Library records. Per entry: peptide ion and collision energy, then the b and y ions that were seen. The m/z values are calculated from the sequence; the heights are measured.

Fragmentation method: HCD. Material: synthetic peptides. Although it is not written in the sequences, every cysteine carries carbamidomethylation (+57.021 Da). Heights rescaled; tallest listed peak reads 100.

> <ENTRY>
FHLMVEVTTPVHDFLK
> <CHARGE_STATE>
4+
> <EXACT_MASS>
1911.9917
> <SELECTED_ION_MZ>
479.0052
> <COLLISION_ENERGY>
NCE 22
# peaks
147.113 : 5 [y1]
260.197 : 1 [y2]
265.133 : 1 [b4++]
285.135 : 7 [b2]
314.667 : 2 [b5++]
330.179 : 1 [y5++]
353.194 : 7 [y9+++]
379.189 : 9 [b6++]
386.217 : 11 [y10+++]
398.219 : 15 [b3]
407.265 : 1 [y3]
428.240 : 67 [y7++]
429.231 : 4 [y11+++]
478.764 : 100 [y8++]
522.292 : 2 [y4]
529.287 : 82 [y9++]
578.822 : 62 [y10++]
628.328 : 38 [b5]
643.343 : 30 [y11++]
659.351 : 6 [y5]
757.370 : 52 [b6]
855.472 : 29 [y7]
956.520 : 4 [y8]
1057.568 : 2 [y9]

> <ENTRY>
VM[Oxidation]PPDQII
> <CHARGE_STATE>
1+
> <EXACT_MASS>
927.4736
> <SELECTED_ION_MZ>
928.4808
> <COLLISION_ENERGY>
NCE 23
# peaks
247.111 : 1 [b2]
556.244 : 2 [b5]
682.377 : 100 [y6]
684.302 : 4 [b6]
797.386 : 11 [b7]
829.412 : 1 [y7]

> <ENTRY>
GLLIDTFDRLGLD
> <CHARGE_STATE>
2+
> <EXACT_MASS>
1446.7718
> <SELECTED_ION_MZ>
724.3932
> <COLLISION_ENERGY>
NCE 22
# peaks
134.045 : 2 [y1]
171.113 : 24 [b2]
247.129 : 18 [y2]
284.197 : 100 [b3]
304.150 : 18 [y3]
397.281 : 36 [b4]
417.234 : 13 [y4]
468.743 : 1 [y8++]
512.308 : 13 [b5]
516.280 : 3 [b9++]
526.256 : 1 [y9++]
572.822 : 5 [b10++]
573.336 : 11 [y5]
582.798 : 17 [y10++]
601.332 : 30 [b11++]
613.356 : 11 [b6]
639.340 : 34 [y11++]
657.874 : 36 [b12++]
688.362 : 21 [y6]
695.882 : 1 [y12++]
760.424 : 6 [b7]
835.431 : 22 [y7]
875.451 : 4 [b8]
936.479 : 26 [y8]
1031.552 : 12 [b9]
1051.505 : 85 [y9]
1144.636 : 17 [b10]
1164.589 : 35 [y10]
1201.658 : 23 [b11]
1277.674 : 5 [y11]
1314.742 : 1 [b12]

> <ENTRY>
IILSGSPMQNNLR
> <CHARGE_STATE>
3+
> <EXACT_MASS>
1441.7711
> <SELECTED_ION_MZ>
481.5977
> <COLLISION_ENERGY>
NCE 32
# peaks
175.119 : 41 [y1]
227.175 : 67 [b2]
288.203 : 9 [y2]
402.246 : 10 [y3]
436.724 : 27 [y7++]
516.289 : 60 [y4]
644.347 : 100 [y5]
775.388 : 60 [y6]
872.441 : 16 [y7]
1016.494 : 6 [y9]
1103.526 : 7 [y10]

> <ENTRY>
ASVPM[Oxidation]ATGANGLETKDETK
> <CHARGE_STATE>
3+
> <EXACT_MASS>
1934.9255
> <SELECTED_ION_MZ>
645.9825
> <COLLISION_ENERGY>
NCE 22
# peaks
147.113 : 1 [y1]
159.076 : 11 [b2]
248.160 : 4 [y2]
258.145 : 18 [b3]
377.203 : 1 [y3]
510.764 : 1 [y9++]
631.815 : 1 [y12++]
682.339 : 1 [y13++]
717.857 : 3 [y14++]
721.373 : 1 [y6]
791.375 : 3 [y15++]
839.901 : 100 [y16++]
844.893 : 1 [b17++]
850.415 : 1 [y7]
889.435 : 3 [y17++]

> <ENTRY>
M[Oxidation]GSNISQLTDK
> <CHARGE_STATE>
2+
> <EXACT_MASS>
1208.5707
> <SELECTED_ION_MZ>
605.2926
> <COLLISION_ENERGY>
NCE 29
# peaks
147.113 : 15 [y1]
205.064 : 52 [b2]
262.140 : 19 [y2]
292.096 : 14 [b3]
363.187 : 34 [y3]
402.727 : 1 [y7++]
406.139 : 16 [b4]
476.271 : 22 [y4]
519.223 : 21 [b5]
604.330 : 13 [y5]
606.255 : 3 [b6]
691.362 : 100 [y6]
734.314 : 3 [b7]
804.446 : 28 [y7]
847.398 : 3 [b8]
918.489 : 36 [y8]
948.445 : 5 [b9]
1005.521 : 22 [y9]
1062.543 : 18 [y10]

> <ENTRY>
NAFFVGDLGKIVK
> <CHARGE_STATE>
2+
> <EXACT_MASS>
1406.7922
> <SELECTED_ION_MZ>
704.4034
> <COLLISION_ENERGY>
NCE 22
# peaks
147.113 : 22 [y1]
186.087 : 32 [b2]
246.181 : 17 [y2]
333.156 : 97 [b3]
359.265 : 11 [y3]
464.795 : 3 [y9++]
480.224 : 45 [b4]
525.274 : 3 [b10++]
538.329 : 17 [y10++]
544.382 : 10 [y5]
579.293 : 27 [b5]
581.816 : 5 [b11++]
611.863 : 100 [y11++]
631.351 : 3 [b12++]
636.314 : 3 [b6]
647.382 : 17 [y12++]
657.466 : 20 [y6]
751.341 : 8 [b7]
772.493 : 7 [y7]
829.514 : 64 [y8]
864.425 : 2 [b8]
921.446 : 1 [b9]
928.583 : 39 [y9]
1049.542 : 4 [b10]
1075.651 : 46 [y10]
1162.625 : 8 [b11]
1222.719 : 13 [y11]
1261.694 : 10 [b12]

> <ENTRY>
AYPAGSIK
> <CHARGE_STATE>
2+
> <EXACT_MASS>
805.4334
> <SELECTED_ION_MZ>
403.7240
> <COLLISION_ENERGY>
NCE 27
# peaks
147.113 : 4 [y1]
235.108 : 11 [b2]
260.197 : 2 [y2]
286.674 : 100 [y6++]
347.229 : 1 [y3]
368.205 : 2 [y7++]
404.250 : 16 [y4]
475.287 : 16 [y5]
572.340 : 96 [y6]
735.404 : 1 [y7]

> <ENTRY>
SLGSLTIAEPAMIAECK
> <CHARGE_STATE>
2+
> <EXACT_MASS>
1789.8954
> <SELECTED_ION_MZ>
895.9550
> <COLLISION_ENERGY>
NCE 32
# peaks
147.113 : 14 [y1]
201.123 : 38 [b2]
258.145 : 18 [b3]
307.143 : 30 [y2]
345.177 : 9 [b4]
436.186 : 6 [y3]
507.223 : 41 [y4]
559.309 : 9 [b6]
620.307 : 21 [y5]
751.348 : 21 [y6]
767.386 : 7 [y14++]
822.385 : 7 [y7]
919.438 : 100 [y8]
1048.480 : 27 [y9]
1119.517 : 70 [y10]
1232.601 : 23 [y11]
1333.649 : 29 [y12]
1446.733 : 7 [y13]
1590.787 : 7 [y15]

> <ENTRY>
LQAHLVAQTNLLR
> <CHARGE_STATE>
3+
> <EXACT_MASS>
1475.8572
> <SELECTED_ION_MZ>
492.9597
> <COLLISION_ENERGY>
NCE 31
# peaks
175.119 : 28 [y1]
225.627 : 1 [b4++]
242.150 : 17 [b2]
258.169 : 1 [y4++]
282.169 : 9 [b5++]
288.203 : 28 [y2]
308.692 : 3 [y5++]
313.187 : 4 [b3]
331.703 : 7 [b6++]
367.221 : 6 [b7++]
372.722 : 1 [y6++]
401.287 : 32 [y3]
431.251 : 3 [b8++]
450.246 : 41 [b4]
481.775 : 1 [b9++]
515.330 : 62 [y4]
563.330 : 41 [b5]
582.846 : 7 [y10++]
616.378 : 100 [y5]
618.365 : 8 [y11++]
662.398 : 34 [b6]
682.394 : 4 [y12++]
733.436 : 31 [b7]
744.436 : 26 [y6]
815.473 : 36 [y7]
861.494 : 10 [b8]
914.542 : 14 [y8]
962.542 : 1 [b9]
1027.626 : 10 [y9]
1076.585 : 1 [b10]
1164.685 : 1 [y10]

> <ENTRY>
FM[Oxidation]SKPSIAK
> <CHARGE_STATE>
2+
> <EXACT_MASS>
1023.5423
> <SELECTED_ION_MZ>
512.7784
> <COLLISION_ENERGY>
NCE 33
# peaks
147.113 : 44 [y1]
218.150 : 35 [y2]
258.163 : 1 [y5++]
295.111 : 36 [b2]
331.234 : 4 [y3]
365.727 : 4 [y7++]
382.143 : 8 [b3]
418.266 : 5 [y4]
439.244 : 41 [y8++]
510.238 : 4 [b4]
515.319 : 86 [y5]
607.291 : 1 [b5]
643.414 : 15 [y6]
694.323 : 3 [b6]
730.446 : 100 [y7]
807.407 : 8 [b7]
877.481 : 10 [y8]
878.444 : 9 [b8]

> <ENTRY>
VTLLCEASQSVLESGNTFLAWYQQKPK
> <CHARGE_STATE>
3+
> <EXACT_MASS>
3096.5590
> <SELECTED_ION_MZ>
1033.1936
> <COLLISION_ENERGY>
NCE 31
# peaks
147.113 : 5 [y1]
201.123 : 55 [b2]
244.166 : 75 [y2]
314.207 : 57 [b3]
372.261 : 35 [y3]
427.292 : 32 [b4]
489.264 : 6 [y7++]
500.319 : 22 [y4]
524.782 : 10 [y8++]
581.324 : 8 [y9++]
628.378 : 30 [y5]
654.859 : 5 [y10++]
705.382 : 8 [y11++]
716.365 : 13 [b6]
787.402 : 15 [b7]
790.915 : 8 [y13++]
791.441 : 64 [y6]
834.431 : 20 [y14++]
874.434 : 6 [b8]
898.952 : 21 [y15++]
955.494 : 32 [y16++]
977.520 : 60 [y7]
1002.492 : 5 [b9]
1005.028 : 20 [y17++]
1048.544 : 100 [y18++]
1048.557 : 100 [y8]
1089.525 : 4 [b10]
1112.573 : 19 [y19++]
1156.089 : 36 [y20++]
1161.641 : 33 [y9]
1191.608 : 25 [y21++]
1256.129 : 23 [y22++]
1308.710 : 23 [y10]
1336.145 : 46 [y23++]
1409.758 : 13 [y11]
1449.229 : 4 [y25++]
1523.801 : 8 [y12]
1580.822 : 17 [y13]
1667.854 : 27 [y14]
1796.897 : 15 [y15]
1909.981 : 11 [y16]

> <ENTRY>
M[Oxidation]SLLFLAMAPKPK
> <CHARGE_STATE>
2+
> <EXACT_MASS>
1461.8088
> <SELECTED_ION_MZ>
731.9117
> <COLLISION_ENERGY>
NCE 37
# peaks
147.113 : 48 [y1]
235.075 : 78 [b2]
244.166 : 100 [y2]
348.159 : 90 [b3]
461.243 : 13 [b4]
469.313 : 84 [y4]
540.350 : 21 [y5]
671.391 : 26 [y6]
742.428 : 32 [y7]
855.512 : 39 [y8]
1002.581 : 46 [y9]
1115.665 : 22 [y10]

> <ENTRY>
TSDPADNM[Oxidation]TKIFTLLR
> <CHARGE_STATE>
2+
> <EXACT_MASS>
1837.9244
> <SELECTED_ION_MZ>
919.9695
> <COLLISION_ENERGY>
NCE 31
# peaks
175.119 : 13 [y1]
288.203 : 3 [y2]
401.287 : 2 [y3]
502.335 : 2 [y4]
587.231 : 4 [b6]
626.858 : 8 [y10++]
649.403 : 10 [y5]
684.371 : 10 [y11++]
762.487 : 9 [y6]
768.416 : 100 [y13++]
825.930 : 10 [y14++]
869.446 : 4 [y15++]
890.582 : 5 [y7]
991.630 : 7 [y8]
1252.708 : 6 [y10]
1367.735 : 2 [y11]